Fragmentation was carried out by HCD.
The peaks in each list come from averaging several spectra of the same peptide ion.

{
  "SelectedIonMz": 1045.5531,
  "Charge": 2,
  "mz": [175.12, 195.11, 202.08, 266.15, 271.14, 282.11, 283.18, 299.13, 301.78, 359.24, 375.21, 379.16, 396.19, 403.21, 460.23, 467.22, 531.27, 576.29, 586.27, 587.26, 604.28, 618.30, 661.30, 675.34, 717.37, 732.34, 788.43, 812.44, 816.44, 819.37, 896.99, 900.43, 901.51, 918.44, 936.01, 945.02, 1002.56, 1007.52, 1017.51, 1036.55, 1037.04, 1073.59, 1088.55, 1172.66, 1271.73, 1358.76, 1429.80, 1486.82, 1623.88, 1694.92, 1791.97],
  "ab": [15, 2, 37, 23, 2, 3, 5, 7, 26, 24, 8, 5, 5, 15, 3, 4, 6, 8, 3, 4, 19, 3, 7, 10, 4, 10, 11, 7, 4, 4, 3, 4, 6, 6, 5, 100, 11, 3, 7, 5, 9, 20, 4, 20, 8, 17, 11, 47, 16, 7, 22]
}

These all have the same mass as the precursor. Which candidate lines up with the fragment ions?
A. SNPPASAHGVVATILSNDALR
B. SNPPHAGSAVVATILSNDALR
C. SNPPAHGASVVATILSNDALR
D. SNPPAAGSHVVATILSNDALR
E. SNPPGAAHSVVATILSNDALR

C

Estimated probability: 99%
Peak identities:
y19++ 945.02
y15 1486.82
b2 202.08
y3 359.24
int(PPA) 266.15
y18 1791.97
y11 1172.66
y10 1073.59
b6 604.28
y13 1358.76
y16 1623.88
y1 175.12
int(PPAH) 403.21
y14 1429.80
y7 788.43
y9 1002.56
y6 675.34
b8 732.34
prec-NH3++ 1037.04
a6 576.29
y12 1271.73
b11 1017.51
y17 1694.92
y16++ 812.44
b7 661.30
b3 299.13
int(PPAHGA) 531.27
y8 901.51
b10 918.44
y19-H2O++ 936.01
prec-H2O++ 1036.55
b4-NH3 379.16
b4 396.19
b6-NH3 587.26
b10-H2O 900.43
b5 467.22
b12 1088.55
b9 819.37
int(PPAHG) 460.23
b6-H2O 586.27
b3-NH3 282.11
int(PP) 195.11
a3 271.14